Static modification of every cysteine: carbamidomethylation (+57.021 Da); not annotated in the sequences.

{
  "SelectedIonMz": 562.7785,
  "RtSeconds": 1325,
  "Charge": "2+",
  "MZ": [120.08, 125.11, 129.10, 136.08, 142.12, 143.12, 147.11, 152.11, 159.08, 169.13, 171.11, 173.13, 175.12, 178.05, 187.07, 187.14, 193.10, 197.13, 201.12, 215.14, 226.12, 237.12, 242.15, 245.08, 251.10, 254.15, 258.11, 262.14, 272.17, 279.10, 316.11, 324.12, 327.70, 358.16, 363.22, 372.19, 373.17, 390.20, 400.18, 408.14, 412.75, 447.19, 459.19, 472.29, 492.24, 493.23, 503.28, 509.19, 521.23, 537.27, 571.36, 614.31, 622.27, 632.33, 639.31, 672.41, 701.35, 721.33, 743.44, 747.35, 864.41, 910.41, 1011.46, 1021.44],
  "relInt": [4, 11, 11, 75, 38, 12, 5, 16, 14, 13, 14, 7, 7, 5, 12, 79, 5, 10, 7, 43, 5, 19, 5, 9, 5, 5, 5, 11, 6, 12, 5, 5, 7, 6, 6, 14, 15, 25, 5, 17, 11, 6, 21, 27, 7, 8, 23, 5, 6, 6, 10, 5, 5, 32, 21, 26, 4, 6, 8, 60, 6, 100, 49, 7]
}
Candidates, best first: {"LTYDEIQS[Formyl]K": 0.90}
Modifications: formylation on S8 | Formula: C49H77N11O19 | Calculated monoisotopic mass: 1123.5397 Da | Precursor error: +2.4 ppm | Intensity explained: 61% | Cleavages seen: 8 of 8 | Order not fixed by the main ion series: none
What each peak is: [(129.10, "y1-H2O"), (136.08, "imm Y"), (147.11, "y1"), (187.14, "a2"), (197.13, "b2-H2O"), (215.14, "b2"), (242.15, "IQ internal"), (245.08, "DE internal"), (251.10, "YD-CO internal"), (262.14, "y2"), (279.10, "YD internal"), (358.16, "DEI internal"), (372.19, "y3-H2O"), (373.17, "y3-NH3"), (390.20, "y3"), (408.14, "YDE internal"), (493.23, "b4"), (503.28, "y4"), (509.19, "TYDE internal"), (521.23, "YDEI internal"), (614.31, "y5-H2O"), (622.27, "b5"), (632.33, "y5"), (747.35, "y6"), (910.41, "y7"), (1011.46, "y8")]

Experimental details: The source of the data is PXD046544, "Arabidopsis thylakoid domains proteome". Sample source (organism): Arabidopsis thaliana. Recorded for this sample: strain: Col-0; genotype: wild type; material: thylakoid grana fraction. Proteins were subjected to digestion with trypsin. Mass spectrometer Q Exactive, fragmentation HCD.